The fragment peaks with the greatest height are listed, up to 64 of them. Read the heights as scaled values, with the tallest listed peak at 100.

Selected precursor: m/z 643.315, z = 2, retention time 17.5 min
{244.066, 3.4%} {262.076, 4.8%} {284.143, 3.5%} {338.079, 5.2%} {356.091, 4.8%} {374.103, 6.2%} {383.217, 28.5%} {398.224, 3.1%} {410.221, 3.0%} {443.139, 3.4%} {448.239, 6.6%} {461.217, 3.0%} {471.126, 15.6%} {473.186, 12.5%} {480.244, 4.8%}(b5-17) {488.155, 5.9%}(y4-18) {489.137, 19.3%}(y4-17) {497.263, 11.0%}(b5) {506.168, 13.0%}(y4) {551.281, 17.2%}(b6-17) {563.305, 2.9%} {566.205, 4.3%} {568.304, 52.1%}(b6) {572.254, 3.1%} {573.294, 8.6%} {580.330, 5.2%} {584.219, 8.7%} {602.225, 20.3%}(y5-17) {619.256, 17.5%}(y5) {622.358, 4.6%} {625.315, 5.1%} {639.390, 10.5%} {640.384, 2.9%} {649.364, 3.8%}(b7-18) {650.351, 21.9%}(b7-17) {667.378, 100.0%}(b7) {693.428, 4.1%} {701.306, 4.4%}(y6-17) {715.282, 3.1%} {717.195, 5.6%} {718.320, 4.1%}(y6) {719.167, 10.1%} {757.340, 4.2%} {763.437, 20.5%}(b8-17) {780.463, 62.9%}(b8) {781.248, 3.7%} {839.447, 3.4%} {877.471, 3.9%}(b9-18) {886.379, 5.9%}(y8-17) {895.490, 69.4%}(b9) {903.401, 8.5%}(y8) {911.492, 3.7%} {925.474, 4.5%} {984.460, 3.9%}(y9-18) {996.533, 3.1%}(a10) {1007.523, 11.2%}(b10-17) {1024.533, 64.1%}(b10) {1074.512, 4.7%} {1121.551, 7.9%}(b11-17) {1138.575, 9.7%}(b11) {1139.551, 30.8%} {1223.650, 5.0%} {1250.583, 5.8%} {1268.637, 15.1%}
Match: SPVVNAVLDENE
Certainty: almost certain, 99%
Other candidates: none in contention
Modified residues: none
Calculated mass: 1284.6198 Da
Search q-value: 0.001
Source protein: Dihydrolipoyllysine-residue succinyltransferase component of 2-oxoglutarate dehydrogenase complex, mitochondrial (dlst-1, O45148)
Position in protein: 307-318
Taxon: Caenorhabditis elegans
Order not shown by the fragments: S1-V4

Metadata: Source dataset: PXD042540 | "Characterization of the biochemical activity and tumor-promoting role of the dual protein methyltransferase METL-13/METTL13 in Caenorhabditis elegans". Source organism: Caenorhabditis elegans. Cleaved with Glu-C.